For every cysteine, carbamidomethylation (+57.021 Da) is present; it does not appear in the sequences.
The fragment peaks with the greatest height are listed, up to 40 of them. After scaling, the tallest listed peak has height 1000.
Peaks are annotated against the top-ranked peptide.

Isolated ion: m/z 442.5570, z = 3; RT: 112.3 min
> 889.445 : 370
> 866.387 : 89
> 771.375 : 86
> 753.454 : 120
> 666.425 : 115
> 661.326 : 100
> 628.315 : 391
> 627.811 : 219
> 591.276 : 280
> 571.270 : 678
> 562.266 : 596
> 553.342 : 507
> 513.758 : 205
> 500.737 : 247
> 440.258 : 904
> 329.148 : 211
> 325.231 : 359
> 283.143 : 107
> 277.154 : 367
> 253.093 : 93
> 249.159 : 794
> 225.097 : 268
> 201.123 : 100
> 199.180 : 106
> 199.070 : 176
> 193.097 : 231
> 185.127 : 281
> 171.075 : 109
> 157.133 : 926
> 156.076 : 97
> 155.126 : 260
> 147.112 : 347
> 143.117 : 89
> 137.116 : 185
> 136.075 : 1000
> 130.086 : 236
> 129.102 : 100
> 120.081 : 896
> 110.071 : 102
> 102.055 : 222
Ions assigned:
147.112,y1
889.445,y7
513.758,y8(2+)
571.270,y9(2+)
627.811,y10(2+)
185.127,b2
129.102,y1-H2O
130.086,y1-NH3
562.266,y9-H2O(2+)
661.326,b6-H2O
157.133,a2
102.055,imm(E)
110.071,imm(H)
Candidate: ALN(deam)HEIEELEK
Posterior probability: 99%
Formula: C57H92N14O22
Calculated monoisotopic mass: 1324.6511 Da
Error: -1.4 ppm
Intensity explained: 35%
From protein: Structural maintenance of chromosomes protein 2 (SMC2, O95347)

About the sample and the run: The sample was taken from Homo sapiens. Recorded for this sample: material: cells; strain: 143B.TK- and its rho0 derivative (mixed); method: SILAC labelling, Q Exactive; silac mix: rho0 cells versus parental 143B.TK- cells; fraction: pH 4. Enzymatic digestion was performed using trypsin. Peptides were fragmented with HCD.